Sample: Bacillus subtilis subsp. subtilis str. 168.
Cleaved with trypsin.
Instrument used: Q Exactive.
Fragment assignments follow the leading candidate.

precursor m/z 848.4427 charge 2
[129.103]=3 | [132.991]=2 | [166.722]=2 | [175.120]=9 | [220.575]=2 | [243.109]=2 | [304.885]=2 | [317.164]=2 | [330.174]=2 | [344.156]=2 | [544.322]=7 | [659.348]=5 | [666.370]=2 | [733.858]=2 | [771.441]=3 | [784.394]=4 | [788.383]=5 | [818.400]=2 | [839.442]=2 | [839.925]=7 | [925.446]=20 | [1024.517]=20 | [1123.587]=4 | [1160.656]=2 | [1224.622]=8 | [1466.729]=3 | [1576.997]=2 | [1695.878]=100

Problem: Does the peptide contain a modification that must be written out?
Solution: No modifications to list.

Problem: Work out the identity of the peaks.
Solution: [(175.120, "y1"), (243.109, "int. NQ"), (344.156, "int. TNQ"), (544.322, "y5"), (659.348, "y6"), (733.858, "y13 2+"), (771.441, "b7"), (784.394, "y14 2+"), (788.383, "y7"), (839.442, "p-H2O 2+"), (839.925, "p-NH3 2+"), (925.446, "y8"), (1024.517, "y9"), (1123.587, "y10"), (1224.622, "y11"), (1466.729, "y13"), (1695.878, "p")]

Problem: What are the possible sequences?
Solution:
  KTNQTVVHEDNAAIR - very high

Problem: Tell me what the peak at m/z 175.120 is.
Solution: m/z 175.120: y1, the last residue (R), charge 1+.